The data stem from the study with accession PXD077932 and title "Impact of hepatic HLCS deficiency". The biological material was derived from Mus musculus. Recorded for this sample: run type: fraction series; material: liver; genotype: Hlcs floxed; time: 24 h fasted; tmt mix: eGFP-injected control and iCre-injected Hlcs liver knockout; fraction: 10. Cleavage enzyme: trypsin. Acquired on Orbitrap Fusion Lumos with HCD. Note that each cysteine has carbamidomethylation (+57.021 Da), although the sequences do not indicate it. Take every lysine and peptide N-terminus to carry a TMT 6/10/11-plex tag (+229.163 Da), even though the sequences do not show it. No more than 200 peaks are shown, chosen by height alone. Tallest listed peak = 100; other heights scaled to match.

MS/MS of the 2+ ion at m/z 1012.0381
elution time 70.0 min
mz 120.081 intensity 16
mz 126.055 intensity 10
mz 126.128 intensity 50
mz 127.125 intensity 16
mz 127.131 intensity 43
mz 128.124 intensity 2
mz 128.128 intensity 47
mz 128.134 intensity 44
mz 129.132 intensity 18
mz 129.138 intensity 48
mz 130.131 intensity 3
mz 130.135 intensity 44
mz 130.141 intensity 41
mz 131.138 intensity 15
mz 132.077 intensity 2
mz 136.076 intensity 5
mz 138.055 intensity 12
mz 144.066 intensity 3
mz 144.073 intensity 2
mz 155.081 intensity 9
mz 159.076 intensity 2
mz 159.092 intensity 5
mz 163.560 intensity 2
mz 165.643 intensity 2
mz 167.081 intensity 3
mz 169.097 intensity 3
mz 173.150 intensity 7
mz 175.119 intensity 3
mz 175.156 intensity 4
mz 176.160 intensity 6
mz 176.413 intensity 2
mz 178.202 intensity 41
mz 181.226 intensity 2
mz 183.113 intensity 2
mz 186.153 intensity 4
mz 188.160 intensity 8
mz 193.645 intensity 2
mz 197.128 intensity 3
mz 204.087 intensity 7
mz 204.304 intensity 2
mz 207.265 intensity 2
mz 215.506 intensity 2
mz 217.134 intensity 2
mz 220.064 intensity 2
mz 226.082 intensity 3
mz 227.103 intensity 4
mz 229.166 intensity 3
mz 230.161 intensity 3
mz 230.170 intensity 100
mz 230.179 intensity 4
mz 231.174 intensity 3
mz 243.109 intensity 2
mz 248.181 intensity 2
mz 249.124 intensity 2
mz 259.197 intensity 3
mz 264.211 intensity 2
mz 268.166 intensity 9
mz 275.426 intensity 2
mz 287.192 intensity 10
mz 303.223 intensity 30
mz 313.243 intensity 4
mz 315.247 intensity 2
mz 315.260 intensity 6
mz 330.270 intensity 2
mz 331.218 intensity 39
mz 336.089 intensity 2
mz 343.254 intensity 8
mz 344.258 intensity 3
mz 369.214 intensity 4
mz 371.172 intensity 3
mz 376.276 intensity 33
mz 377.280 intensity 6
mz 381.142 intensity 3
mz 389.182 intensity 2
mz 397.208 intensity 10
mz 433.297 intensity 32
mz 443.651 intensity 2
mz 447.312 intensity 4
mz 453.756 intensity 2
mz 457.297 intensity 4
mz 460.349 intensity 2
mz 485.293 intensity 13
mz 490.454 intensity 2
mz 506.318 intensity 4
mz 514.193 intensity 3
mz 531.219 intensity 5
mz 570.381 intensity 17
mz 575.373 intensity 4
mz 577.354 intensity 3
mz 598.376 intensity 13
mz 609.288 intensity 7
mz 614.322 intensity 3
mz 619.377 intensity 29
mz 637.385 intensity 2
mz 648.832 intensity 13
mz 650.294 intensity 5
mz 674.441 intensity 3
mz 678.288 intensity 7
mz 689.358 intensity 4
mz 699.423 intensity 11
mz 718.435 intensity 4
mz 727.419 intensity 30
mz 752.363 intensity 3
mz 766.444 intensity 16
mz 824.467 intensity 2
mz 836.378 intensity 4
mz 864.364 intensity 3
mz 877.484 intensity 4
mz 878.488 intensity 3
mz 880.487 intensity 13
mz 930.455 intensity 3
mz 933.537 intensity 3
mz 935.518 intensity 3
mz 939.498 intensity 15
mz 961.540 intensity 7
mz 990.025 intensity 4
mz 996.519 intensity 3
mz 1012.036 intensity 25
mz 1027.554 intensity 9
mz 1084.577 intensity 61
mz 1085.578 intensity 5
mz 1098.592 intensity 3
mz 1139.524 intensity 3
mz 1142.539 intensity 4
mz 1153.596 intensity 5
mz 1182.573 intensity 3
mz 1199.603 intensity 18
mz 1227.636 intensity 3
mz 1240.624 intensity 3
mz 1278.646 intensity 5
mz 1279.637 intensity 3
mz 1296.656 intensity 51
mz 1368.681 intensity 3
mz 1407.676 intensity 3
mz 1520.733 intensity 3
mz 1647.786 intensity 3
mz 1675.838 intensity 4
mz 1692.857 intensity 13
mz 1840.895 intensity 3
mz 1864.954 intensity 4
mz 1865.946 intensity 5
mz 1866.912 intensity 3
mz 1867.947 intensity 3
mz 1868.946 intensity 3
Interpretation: TPGLEPN(deam)GFNFWGK
Match confidence: confident
Modified residues: deamidation on N7 | Chemical formula: C90[13C]8H141N19[15N]2O25 | Theoretical neutral mass: 2022.0617 Da | Matched intensity: 75% | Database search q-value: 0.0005 | Protein: Tryptophan 2,3-dioxygenase (Tdo2, P48776) | Neutral mass: 2022.062 Da
Annotated peaks: 376.276 y1, 433.297 y2, 619.377 y3, 766.444 y4, 880.487 y5, 1027.554 y6, 1084.577 y7, 1199.603 y8, 1296.656 y9, 648.832 y9^2, 1692.857 y13, 331.218 b1, 485.293 b3, 598.376 b4, 727.419 b5, 824.467 b6, 939.498 b7, 996.519 b8, 1647.786 b13, 1182.573 y8-NH3, 1407.676 y10-H2O, 1675.838 y13-NH3, 303.223 a1, 457.297 a3, 570.381 a4, 699.423 a5, 1012.036 prec^2, 155.081 internal PG, 227.103 internal EP, 268.166 internal PGL, 397.208 internal PGLE, 531.219 internal PN(deam)GFN, 609.288 internal PGLEPN(deam), 678.288 internal PN(deam)GFNF, 120.081 Imm-F, 159.092 Imm-W, 230.170 tag ion, 126.128 reporter ion, 127.125 reporter ion, 127.131 reporter ion, 128.124 reporter ion, 128.128 reporter ion, 128.134 reporter ion, 129.132 reporter ion, 129.138 reporter ion, 130.131 reporter ion, 130.135 reporter ion, 130.141 reporter ion, 131.138 reporter ion, 231.174 tag ion 13C, 377.280 y1 13C, 1085.578 y7 13C